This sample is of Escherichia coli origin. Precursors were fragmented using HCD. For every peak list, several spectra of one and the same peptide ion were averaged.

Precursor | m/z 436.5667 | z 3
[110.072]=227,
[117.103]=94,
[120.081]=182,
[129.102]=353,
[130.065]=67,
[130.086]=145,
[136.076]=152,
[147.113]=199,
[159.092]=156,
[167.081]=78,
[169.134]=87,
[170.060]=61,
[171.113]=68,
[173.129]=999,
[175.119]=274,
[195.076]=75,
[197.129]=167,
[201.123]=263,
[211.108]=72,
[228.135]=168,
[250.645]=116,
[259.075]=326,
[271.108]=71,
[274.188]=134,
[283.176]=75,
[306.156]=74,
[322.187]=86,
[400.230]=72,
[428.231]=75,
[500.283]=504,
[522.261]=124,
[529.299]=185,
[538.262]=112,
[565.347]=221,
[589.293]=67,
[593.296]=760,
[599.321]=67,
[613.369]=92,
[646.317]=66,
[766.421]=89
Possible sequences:
* VQWQSNPAHLK	strong, 90%
PTMs: none
Elemental formula: C59H90N18O16
Theoretical neutral mass: 1306.6782 Da
Backbone bonds with an ion: 4 of 10
Residues the ladder does not order: V1-Q2, W3-Q4, S5-N6, P7-L10
Marked peaks: imm(H) = 110.072, y1-H2O = 129.102, y1-NH3 = 130.086, y1 = 147.113, imm(W) = 159.092, b2-NH3 = 211.108, b2 = 228.135, y5²⁺ = 283.176, y5 = 565.347, y7 = 766.421